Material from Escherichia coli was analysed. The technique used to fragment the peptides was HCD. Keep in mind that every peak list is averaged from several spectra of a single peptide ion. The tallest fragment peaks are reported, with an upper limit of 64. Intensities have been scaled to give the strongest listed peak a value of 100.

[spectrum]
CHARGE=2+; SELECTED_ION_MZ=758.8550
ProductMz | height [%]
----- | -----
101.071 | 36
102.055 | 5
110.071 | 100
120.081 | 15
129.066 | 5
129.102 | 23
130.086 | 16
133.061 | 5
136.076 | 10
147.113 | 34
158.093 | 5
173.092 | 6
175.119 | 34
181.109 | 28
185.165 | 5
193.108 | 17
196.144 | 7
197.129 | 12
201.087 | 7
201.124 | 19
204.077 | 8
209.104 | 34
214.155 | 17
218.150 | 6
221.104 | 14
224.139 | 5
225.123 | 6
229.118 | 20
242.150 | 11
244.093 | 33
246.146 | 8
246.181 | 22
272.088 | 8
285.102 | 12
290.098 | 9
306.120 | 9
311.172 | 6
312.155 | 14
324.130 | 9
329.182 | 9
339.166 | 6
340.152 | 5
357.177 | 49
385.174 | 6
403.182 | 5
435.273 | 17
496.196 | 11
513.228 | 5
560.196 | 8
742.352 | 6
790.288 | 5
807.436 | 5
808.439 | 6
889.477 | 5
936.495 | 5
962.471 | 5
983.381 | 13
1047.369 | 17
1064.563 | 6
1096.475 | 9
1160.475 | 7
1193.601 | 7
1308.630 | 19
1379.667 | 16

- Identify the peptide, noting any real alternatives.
  HADEQQ[Deamidated]AVSDFIR - 90%; else HADEQ[Deamidated]QAVSDFIR - 10%
The site of the modification is ambiguous.

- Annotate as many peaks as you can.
  101.071: imm Q
102.055: imm E
110.071: imm H
120.081: imm F
158.093: y1-NH3
175.119: y1
181.109: a2
209.104: b2
306.120: b3-H2O
324.130: b3
435.273: y3
807.436: y7
936.495: y8
1064.563: y9
1193.601: y10
1308.630: y11
1379.667: y12

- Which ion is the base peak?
  m/z 110.071 represents imm H, namely the immonium ion of histidine.

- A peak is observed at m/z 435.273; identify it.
  m/z 435.273: y3, the last 3 residues (FIR), charge 1+.

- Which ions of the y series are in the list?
  y1, y3, y7, y8, y9, y10, y11 and y12.